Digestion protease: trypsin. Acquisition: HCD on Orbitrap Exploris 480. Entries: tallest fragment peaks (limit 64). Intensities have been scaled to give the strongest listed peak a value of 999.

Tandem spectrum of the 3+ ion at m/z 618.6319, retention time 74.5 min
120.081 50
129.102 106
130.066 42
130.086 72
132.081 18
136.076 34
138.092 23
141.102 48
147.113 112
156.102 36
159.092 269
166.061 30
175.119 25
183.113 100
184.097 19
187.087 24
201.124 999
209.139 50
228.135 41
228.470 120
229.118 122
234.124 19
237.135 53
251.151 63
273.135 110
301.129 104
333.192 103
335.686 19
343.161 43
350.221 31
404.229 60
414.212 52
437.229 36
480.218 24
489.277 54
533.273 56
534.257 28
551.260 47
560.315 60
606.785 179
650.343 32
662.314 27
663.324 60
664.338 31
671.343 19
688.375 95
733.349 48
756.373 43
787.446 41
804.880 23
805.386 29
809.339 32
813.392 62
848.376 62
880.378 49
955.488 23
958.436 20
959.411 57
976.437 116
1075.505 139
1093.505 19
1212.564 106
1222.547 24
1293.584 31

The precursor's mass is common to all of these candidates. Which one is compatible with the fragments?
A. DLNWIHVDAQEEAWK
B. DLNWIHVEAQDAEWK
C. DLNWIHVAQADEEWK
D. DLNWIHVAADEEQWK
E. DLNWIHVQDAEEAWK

E, namely DLNWIHVQDAEEAWK.

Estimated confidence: 99%
Ions assigned: y1-18 129.102; y1-17 130.086; y1 147.113; W immonium 159.092; a2 201.124; int. HV-28 209.139; int. LN 228.135; b2 229.118; int. HV 237.135; int. IH 251.151; int. NW-28 273.135; int. NW 301.129; y2 333.192; b3 343.161; int. IHV 350.221; y3 404.229; int. LNW 414.212; int. WIH 437.229; int. HVQD 480.218; y4 533.273; y10(2+) 606.785; y5 662.314; y11(2+) 663.324; y6 733.349; y12(2+) 756.373; y13-17(2+) 804.880; y13-17(2+)+i 805.386; y13(2+) 813.392; y7 848.376; y8-17 959.411; y8 976.437; y9 1075.505; y10 1212.564